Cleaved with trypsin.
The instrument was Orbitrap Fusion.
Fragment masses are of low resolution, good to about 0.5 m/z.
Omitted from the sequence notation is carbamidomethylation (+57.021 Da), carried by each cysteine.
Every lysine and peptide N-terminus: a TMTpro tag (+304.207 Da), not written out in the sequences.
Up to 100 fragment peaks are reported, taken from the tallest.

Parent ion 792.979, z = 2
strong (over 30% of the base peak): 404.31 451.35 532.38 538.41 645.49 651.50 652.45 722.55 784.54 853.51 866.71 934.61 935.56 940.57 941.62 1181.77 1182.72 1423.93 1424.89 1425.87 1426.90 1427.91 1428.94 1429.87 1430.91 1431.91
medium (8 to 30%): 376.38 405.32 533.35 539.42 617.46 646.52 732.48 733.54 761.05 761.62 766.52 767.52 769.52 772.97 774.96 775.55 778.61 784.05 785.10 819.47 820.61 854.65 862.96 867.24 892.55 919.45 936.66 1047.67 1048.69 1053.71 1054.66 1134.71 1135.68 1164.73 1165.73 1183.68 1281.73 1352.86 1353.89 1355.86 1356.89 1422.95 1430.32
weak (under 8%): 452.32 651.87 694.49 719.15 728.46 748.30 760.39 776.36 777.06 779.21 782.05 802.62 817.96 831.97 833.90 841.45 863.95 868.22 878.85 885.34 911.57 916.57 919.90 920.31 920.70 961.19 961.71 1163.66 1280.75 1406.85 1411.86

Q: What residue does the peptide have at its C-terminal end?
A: Lysine, symbol K.

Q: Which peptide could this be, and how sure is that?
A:
1) VQLSSDLSK | firm

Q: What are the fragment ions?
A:
ion	m/z
a1	376.38
b1	404.31
b1 isotope	405.32
y1	451.35
y1 isotope	452.32
b2	532.38
b2 isotope	533.35
y2	538.41
y2 isotope	539.42
a3	617.46
b3	645.49
b3 isotope	646.52
y3	651.50
b4	732.48
b4 isotope	733.54
y4	766.52
y4 isotope	767.52
prec-H2O++	784.05
b5-NH3	802.62
b5	819.47
y5	853.51
y5 isotope	854.65
b6-H2O	916.57
b6	934.61
b6 isotope	935.56
y6	940.57
y6 isotope	941.62
b7	1047.67
y7	1053.71
y7 isotope	1054.66
b8	1134.71
b8 isotope	1135.68
y8-H2O	1163.66
y8-NH3	1164.73
y8-NH3 isotope	1165.73
y8	1181.77
y8 isotope	1182.72